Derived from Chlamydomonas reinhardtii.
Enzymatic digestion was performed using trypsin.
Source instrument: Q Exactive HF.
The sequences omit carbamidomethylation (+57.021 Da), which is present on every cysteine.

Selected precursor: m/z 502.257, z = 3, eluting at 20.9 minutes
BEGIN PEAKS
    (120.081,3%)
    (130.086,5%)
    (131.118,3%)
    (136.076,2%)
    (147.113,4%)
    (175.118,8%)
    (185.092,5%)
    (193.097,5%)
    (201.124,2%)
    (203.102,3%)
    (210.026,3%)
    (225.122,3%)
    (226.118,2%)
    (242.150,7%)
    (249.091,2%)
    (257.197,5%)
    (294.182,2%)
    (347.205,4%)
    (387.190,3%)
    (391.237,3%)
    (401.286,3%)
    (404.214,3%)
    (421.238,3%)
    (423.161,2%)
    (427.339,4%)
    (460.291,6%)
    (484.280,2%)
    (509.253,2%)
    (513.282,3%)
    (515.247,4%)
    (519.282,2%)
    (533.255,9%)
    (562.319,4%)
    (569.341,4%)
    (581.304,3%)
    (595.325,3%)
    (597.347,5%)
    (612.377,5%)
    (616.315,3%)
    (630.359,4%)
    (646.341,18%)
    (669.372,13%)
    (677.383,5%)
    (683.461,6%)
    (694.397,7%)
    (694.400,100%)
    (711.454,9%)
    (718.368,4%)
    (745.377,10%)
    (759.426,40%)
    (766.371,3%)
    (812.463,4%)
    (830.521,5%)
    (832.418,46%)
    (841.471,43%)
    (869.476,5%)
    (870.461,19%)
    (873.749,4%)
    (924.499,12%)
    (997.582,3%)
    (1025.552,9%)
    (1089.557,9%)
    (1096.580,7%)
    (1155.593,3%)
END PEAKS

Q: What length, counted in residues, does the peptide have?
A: It contains 14 residues.

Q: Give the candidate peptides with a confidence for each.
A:
#1 TTAAATM[Oxidation]FPHLTAR (very high)

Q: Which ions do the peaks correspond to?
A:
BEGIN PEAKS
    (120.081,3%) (imm F)
    (130.086,5%) (n/a)
    (131.118,3%) (n/a)
    (136.076,2%) (n/a)
    (147.113,4%) (n/a)
    (175.118,8%) (y1)
    (185.092,5%) (b2-H2O)
    (193.097,5%) (n/a)
    (201.124,2%) (n/a)
    (203.102,3%) (b2)
    (210.026,3%) (n/a)
    (225.122,3%) (n/a)
    (226.118,2%) (n/a)
    (242.150,7%) (n/a)
    (249.091,2%) (n/a)
    (257.197,5%) (n/a)
    (294.182,2%) (n/a)
    (347.205,4%) (y3)
    (387.190,3%) (n/a)
    (391.237,3%) (n/a)
    (401.286,3%) (n/a)
    (404.214,3%) (n/a)
    (421.238,3%) (y7²⁺)
    (423.161,2%) (n/a)
    (427.339,4%) (n/a)
    (460.291,6%) (y4)
    (484.280,2%) (n/a)
    (509.253,2%) (n/a)
    (513.282,3%) (n/a)
    (515.247,4%) (n/a)
    (519.282,2%) (n/a)
    (533.255,9%) (n/a)
    (562.319,4%) (n/a)
    (569.341,4%) (n/a)
    (581.304,3%) (n/a)
    (595.325,3%) (n/a)
    (597.347,5%) (y5)
    (612.377,5%) (n/a)
    (616.315,3%) (y11²⁺)
    (630.359,4%) (n/a)
    (646.341,18%) (n/a)
    (669.372,13%) (n/a)
    (677.383,5%) (y6-NH3)
    (683.461,6%) (n/a)
    (694.397,7%) (n/a)
    (694.400,100%) (y6)
    (711.454,9%) (n/a)
    (718.368,4%) (n/a)
    (745.377,10%) (n/a)
    (759.426,40%) (n/a)
    (766.371,3%) (n/a)
    (812.463,4%) (n/a)
    (830.521,5%) (n/a)
    (832.418,46%) (n/a)
    (841.471,43%) (y7)
    (869.476,5%) (n/a)
    (870.461,19%) (n/a)
    (873.749,4%) (n/a)
    (924.499,12%) (n/a)
    (997.582,3%) (n/a)
    (1025.552,9%) (y9-CH4SO)
    (1089.557,9%) (y9)
    (1096.580,7%) (n/a)
    (1155.593,3%) (n/a)
END PEAKS
Looks chimeric with: LQLLEQEK/2 at m/z 500.79, with y1 147.113, b2 242.150, y3 404.214, y4 533.255, y5 646.341, y6 759.426